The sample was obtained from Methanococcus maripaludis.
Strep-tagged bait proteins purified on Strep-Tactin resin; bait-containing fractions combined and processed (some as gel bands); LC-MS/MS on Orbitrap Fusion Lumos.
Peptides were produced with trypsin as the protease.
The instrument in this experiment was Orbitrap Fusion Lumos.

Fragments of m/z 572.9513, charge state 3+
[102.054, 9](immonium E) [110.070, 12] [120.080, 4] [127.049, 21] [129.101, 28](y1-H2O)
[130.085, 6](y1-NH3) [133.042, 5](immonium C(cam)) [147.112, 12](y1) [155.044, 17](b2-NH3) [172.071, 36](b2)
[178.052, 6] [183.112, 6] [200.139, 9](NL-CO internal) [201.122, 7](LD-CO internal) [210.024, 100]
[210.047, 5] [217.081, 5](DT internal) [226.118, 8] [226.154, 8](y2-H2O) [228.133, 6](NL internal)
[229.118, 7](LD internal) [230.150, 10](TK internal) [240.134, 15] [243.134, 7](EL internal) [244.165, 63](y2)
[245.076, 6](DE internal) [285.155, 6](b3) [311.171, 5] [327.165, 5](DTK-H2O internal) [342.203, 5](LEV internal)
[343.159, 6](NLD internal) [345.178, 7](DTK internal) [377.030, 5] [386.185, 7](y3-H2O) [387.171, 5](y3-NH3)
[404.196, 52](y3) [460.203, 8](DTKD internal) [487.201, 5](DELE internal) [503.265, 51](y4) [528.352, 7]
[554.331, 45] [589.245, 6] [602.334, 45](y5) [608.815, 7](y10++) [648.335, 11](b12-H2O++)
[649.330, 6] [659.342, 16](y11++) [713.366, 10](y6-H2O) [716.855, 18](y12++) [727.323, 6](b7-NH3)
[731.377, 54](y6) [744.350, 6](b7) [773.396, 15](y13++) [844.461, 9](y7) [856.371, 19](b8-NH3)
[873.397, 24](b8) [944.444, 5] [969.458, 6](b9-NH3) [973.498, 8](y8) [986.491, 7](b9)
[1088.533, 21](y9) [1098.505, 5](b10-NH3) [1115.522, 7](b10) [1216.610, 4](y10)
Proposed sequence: GNLDTKDELEVVC(+57.02)PK
Conf.: very high
Other possibilities: n/a
PTMs: carbamidomethylation on C13
Chemical formula: C72H121N19O27S
Precursor mass error: -4.6 ppm
Species: Methanococcus maripaludis
Observed mass: 1715.832 Da
Specificity: one end was not made by the enzyme
Residues the ladder does not order: G1-N2